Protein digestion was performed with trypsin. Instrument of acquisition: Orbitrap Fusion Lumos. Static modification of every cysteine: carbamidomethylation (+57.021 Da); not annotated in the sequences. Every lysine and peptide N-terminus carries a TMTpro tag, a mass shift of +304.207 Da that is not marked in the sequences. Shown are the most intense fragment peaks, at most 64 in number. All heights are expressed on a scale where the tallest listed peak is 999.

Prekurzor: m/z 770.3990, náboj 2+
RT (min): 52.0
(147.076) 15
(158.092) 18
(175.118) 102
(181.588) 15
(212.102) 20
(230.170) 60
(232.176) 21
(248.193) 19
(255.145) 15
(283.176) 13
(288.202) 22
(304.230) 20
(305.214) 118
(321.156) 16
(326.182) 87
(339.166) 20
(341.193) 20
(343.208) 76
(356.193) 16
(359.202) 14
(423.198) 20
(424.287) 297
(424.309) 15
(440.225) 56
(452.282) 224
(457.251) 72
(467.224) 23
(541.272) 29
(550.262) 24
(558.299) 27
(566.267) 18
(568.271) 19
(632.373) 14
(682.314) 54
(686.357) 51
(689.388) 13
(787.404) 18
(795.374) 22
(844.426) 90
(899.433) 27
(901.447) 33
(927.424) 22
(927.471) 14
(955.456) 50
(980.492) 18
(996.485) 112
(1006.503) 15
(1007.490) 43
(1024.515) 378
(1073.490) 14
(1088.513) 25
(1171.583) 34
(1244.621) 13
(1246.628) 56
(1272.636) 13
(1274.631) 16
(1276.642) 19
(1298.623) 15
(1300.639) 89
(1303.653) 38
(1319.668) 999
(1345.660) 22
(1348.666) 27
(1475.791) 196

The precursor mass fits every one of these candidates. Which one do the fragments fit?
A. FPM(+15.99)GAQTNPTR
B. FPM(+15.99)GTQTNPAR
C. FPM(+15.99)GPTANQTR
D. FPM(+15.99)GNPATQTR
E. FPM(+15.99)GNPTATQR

(B)
A count of matched b and y ions gives 5 for A, 9 for B, 5 for C, 5 for D and 5 for E.

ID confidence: 99%
Fragment matches:
y10-CH4SO	1024.515
a1	424.287
b1	452.282
intact tag	305.214
y1	175.118
y8	844.426
y3-NH3	326.182
y3	343.208
y4	457.251
y4-NH3	440.225
y6	686.357
y5-NH3	541.272
y5	558.299
y10	1088.513
y1-NH3	158.092
y7	787.404
b3-CH4SO	632.373
b4-CH4SO	689.388